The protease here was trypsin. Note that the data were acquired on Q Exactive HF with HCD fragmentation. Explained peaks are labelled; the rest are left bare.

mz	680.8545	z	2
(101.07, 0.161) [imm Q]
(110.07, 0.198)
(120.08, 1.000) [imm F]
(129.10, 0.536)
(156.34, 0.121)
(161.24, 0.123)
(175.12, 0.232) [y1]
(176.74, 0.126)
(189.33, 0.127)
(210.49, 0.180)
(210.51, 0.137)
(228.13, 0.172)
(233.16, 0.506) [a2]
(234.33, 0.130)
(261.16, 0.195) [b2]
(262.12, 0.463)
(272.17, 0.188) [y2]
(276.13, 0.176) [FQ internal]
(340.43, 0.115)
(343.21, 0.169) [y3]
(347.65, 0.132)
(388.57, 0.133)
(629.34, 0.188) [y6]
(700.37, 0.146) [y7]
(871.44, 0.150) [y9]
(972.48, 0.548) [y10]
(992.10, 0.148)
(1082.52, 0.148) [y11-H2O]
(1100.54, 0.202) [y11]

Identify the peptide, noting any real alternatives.
LFQTGNANTAAPR (firm, 99%)